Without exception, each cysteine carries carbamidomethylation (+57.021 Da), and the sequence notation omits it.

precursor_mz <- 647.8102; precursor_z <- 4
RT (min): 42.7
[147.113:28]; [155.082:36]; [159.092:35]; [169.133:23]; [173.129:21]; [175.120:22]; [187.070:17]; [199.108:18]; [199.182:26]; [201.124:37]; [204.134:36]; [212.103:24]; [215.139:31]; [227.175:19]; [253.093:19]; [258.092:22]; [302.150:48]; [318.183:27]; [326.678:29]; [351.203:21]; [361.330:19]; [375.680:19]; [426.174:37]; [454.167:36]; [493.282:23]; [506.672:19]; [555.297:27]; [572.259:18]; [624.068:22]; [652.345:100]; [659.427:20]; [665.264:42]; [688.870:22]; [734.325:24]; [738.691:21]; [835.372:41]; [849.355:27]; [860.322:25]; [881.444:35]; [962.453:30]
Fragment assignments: 147.113 [y1+], 204.134 [y2+], 351.203 [y3+], 555.297 [y5+], 652.345 [y6+], 326.678 [y6++], 454.167 [b4+], 665.264 [b6+], 835.372 [b8+], 426.174 [a4+], 302.150 [internal PGF]
Peptide call: SNDHPNLGPDAEKVNYANPGFFGK
Confidence: 90%
Monoisotopic mass: 2587.2092 Da; Error: +1.0 ppm; Intensity explained: 39%; Bond coverage: 8 of 23; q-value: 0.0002; Protein: Dolichyl-phosphate-mannose--protein mannosyltransferase (MMYC01_206381, A0A175W0P5); Protein positions: 517-540; Stretches of unproven order: S1-H4, P5-N6, L7-G8, P9-N18, G20-F21

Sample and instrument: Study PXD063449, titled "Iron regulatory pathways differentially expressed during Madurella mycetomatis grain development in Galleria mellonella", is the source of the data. Sample from Madurella mycetomatis. Sample details: strain: MM55; material: mycelia; treatment: iron limitation; time: 7 days; medium: iron-deplete yeast nitrogen base with glucose and glutamine, pH 6.5; extract: SDS lysate, FASP tryptic digest. The peptides result from digestion with trypsin. MS/MS on Q Exactive, fragmentation by HCD.